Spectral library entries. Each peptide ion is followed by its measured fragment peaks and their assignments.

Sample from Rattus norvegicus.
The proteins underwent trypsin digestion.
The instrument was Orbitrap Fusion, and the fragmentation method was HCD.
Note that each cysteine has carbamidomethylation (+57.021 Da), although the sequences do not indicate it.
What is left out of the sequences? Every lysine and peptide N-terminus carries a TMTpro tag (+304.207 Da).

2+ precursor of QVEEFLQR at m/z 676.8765
120.081	9 immonium F
136.076	8
158.092	6 y1-NH3
159.077	5
173.497	5
173.502	9
175.119	44 y1
230.170	22
232.177	5
233.180	6
243.134	5
248.194	4
261.102	5
286.151	8 y2-NH3
305.215	19 tag ion
323.225	10
332.139	6
349.165	13
352.688	4
388.288	6
406.262	10
416.262	4 y3
432.242	4
433.273	15 b1
442.274	10
445.222	4
451.320	18
463.234	12
508.341	5
519.346	8
533.326	6
563.330	16 y4
591.292	9
618.832	9
619.840	100
620.394	4
648.389	21
661.383	5 b3
667.869	24 prec-H2O²⁺
692.373	11 y5
705.358	13
761.473	9
790.426	18 b4
824.360	5
890.515	12
920.482	5 y7
937.496	10 b5
1077.537	9
1078.537	24
1081.547	10
1082.553	16
1083.556	26
1123.584	5
1173.595	4
1174.589	12
1177.602	8
1178.606	14
1180.608	19
1191.610	21
1192.611	50
1195.621	25
1196.624	37
1197.628	51
1238.673	9
Certainty: 0.99

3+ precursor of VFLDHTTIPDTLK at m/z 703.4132
120.081	4 immonium F
173.498	9
173.502	5
185.092	9 PD-CO internal
213.087	12 PD internal
221.103	8 HT-H2O internal
225.098	5 DH-CO internal
230.170	14
232.177	4
233.180	7
239.114	6 HT internal
253.093	5 DH internal
260.114	4
286.130	4
296.124	5 PDT-H2O internal
304.140	4
305.214	15 tag ion
314.134	11 PDT internal
322.151	3
376.288	6 a1
388.288	6
404.283	24 b1
418.298	4
439.270	4 y5²⁺
444.767	12
449.759	4 b5-H2O²⁺
450.260	4 b5-H2O²⁺ M+1
451.320	63 y1
458.764	50 b5²⁺
477.280	5
486.285	13
487.275	19
491.277	11
495.290	9
500.283	54 b6-H2O²⁺
509.288	25 b6²⁺
514.795	5
519.788	6
527.804	6
528.793	38
532.796	8
533.326	9
536.809	11
537.798	13
541.801	57
550.807	44 b7-H2O²⁺
551.351	23 b2
559.812	8 b7²⁺
564.404	18 y2
571.840	3
584.848	3
593.351	3
607.349	5 b8-H2O²⁺
648.369	3
664.435	15 b3
665.451	30 y3
681.462	3
778.459	4
779.463	100 b4
859.521	7 y5-H2O
873.610	7
877.531	73 y5
916.521	6 b5
990.616	4 y6
Certainty: 0.99